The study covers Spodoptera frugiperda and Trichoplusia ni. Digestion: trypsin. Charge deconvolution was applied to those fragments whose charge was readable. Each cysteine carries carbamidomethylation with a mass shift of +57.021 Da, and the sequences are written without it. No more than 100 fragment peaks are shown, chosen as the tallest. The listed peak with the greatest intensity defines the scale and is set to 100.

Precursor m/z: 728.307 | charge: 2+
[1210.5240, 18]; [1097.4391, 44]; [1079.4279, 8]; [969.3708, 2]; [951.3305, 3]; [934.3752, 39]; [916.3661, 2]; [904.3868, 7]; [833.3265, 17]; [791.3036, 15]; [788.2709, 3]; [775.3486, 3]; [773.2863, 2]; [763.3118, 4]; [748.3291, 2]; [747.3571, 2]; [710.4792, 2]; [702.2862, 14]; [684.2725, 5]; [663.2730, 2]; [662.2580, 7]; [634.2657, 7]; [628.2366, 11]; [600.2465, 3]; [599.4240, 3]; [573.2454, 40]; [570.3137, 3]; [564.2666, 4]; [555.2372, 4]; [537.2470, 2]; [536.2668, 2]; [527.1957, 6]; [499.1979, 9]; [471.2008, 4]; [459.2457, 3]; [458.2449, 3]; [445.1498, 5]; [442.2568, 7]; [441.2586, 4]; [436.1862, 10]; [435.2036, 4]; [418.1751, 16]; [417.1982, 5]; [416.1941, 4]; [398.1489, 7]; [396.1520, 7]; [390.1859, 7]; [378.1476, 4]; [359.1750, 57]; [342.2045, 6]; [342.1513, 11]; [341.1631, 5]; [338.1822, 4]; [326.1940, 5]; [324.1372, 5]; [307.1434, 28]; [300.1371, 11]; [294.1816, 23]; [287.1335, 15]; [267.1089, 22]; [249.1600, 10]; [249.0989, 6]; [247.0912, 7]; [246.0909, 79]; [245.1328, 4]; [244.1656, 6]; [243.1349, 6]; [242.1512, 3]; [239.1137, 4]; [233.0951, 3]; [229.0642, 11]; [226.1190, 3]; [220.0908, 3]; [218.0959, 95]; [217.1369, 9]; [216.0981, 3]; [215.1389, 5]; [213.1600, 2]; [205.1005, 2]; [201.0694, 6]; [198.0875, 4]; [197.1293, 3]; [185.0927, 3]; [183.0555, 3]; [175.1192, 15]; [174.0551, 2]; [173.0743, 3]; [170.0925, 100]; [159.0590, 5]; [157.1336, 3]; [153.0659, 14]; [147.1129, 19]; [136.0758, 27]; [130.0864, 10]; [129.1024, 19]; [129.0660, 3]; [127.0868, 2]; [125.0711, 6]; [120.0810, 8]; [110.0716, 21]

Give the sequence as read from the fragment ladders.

The precursor ion at m/z 728.307 carries charge 2+, so its neutral mass is 1454.599 Da.

y series (read from the C-terminus; start 19.018, water plus a proton):
y1 147.1129: +128.0951 = K
y2 307.1434: +160.0305 = C(+57.02)
y3 436.1862: +129.0428 = E
y4 573.2454: +137.0592 = H
y5 702.2862: +129.0408 = E
y6 833.3265: +131.0403 = M
y7 934.3752: +101.0487 = T
y8 1097.4391: +163.0639 = Y
y9 1210.5240: +113.0849 = L/I
Mass difference, last y ion to MH+: 245.08 = a gap that may be M + N (this step gives no order)

The b series goes from the N-terminus, and its starting value is a proton (1.007):
b2 246.0909: +245.0836 = a gap that may be M + N (this step gives no order)
b3 359.1750: +113.0841 = L/I

That gives [gap 245.0836]LYTMEHECK; these steps do not settle the rest. L = Leu or Ile.

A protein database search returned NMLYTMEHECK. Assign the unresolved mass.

Gap 245.0836 -> NM (245.083)
Its calculated mass is 1454.599 Da, and the precursor gives 1454.599.

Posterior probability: 0.99
Peak labels:
y1 147.1129
y2 307.1434
y3 436.1862
y4 573.2454
y5 702.2862
y6 833.3265
y7 934.3752
y8 1097.4391
y9 1210.5240
b2 246.0909
b3 359.1750
y1-H2O 129.1024
y1-NH3 130.0864
y3-H2O 418.1751
y4-H2O 555.2372
y5-H2O 684.2725
y7-H2O 916.3661
y8-H2O 1079.4279
b2-NH3 229.0642
b3-H2O 341.1631
b3-NH3 342.1513
a2 218.0959
int(TM-CO) 205.1005
int(ML-CO) 217.1369
int(TM) 233.0951
int(EH-CO) 239.1137
int(ML) 245.1328
int(EH-H2O) 249.0989
int(EH) 267.1089
int(EHE) 396.1520
int(MEH) 398.1489
int(TMEH) 499.1979
int(MEHE) 527.1957
imm. H 110.0716
imm. Y 136.0758